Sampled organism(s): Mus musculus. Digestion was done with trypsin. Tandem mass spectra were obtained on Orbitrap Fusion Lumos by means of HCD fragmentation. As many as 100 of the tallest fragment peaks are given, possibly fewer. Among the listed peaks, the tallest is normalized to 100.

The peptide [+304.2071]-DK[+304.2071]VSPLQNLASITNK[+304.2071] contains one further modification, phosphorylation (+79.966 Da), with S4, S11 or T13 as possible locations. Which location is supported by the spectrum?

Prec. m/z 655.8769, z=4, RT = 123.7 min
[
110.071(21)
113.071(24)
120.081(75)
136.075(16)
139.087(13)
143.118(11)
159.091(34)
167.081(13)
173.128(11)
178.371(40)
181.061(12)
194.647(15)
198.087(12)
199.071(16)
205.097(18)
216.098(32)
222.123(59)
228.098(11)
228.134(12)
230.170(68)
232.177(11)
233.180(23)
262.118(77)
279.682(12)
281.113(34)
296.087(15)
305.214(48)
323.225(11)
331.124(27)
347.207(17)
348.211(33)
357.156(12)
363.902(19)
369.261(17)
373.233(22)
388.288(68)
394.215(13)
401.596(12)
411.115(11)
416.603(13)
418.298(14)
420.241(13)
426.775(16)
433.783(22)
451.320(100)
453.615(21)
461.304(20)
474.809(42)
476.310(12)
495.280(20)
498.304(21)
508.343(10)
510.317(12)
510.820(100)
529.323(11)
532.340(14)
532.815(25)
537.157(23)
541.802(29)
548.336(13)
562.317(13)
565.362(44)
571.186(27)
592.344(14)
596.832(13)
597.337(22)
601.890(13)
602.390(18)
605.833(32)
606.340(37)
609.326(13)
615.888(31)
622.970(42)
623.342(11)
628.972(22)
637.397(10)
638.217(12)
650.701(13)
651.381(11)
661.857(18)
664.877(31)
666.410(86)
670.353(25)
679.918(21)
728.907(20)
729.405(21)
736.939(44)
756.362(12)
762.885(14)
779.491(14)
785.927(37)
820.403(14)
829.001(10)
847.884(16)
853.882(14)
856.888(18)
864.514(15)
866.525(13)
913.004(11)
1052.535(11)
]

S4 carries the modification: [+304.2071]-DK[+304.2071]VS[+79.9663]PLQNLASITNK[+304.2071]. Modification at S4 explains b6++ at 664.877, b7++ at 728.907 and b8++ at 785.927; modification at S11 does not. Putting the modification on S4 matches b6++ at 664.877, y3 at 666.410 and b8++ at 785.927; putting it on T13 does not.

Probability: 0.99
Ion assignments:
305.214,tag ion
420.241,b1
426.775,b2++
451.320,y1
476.310,b3++
510.820,b4-H3PO4++
548.336,y2-NH3
565.362,y2
615.888,b6-H3PO4++
664.877,b6++
666.410,y3
679.918,b7-H3PO4++
728.907,b7++
729.405,b7++ iso1
736.939,b8-H3PO4++
779.491,y4
785.927,b8++
829.001,b10-H3PO4++
866.525,y5